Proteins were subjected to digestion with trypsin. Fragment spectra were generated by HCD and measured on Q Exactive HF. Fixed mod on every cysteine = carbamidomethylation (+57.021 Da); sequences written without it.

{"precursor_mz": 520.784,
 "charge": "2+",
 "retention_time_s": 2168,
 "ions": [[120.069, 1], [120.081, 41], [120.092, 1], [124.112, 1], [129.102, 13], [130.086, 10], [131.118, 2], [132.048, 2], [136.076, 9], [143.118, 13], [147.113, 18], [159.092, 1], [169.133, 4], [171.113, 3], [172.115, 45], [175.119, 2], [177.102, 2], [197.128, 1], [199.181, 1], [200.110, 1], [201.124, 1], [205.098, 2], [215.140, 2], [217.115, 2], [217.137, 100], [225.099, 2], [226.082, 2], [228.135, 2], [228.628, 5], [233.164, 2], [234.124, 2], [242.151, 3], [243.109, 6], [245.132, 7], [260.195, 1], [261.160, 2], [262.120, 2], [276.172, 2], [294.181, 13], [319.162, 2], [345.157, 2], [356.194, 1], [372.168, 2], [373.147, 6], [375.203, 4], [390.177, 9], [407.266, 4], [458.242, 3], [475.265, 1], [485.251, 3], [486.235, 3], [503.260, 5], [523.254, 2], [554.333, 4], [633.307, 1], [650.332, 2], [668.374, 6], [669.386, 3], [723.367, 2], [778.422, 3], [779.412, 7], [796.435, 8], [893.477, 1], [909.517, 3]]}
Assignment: MIQNFLFK 99%
Modified residues: none
Molecular formula: C50H77N11O11S
Calculated monoisotopic mass: 1039.5525 Da
Explained intensity: 66%
Observed mass: 1039.553 Da
Residues the ladder does not order: none
Peak labels: imm F at 120.081 | y1-H2O at 129.102 | y1-NH3 at 130.086 | y1 at 147.113 | a2 at 217.137 | internal FL-CO at 233.164 | internal NF-CO at 234.124 | internal IQ at 242.151 | internal QN at 243.109 | b2 at 245.132 | internal FL at 261.160 | internal NF at 262.120 | y2-H2O at 276.172 | y2 at 294.181 | internal IQN at 356.194 | internal NFL at 375.203 | internal QNF at 390.177 | y3 at 407.266 | internal IQNF at 503.260 | y4 at 554.333 | y5 at 668.374 | y6-NH3 at 779.412 | y6 at 796.435 | y7 at 909.517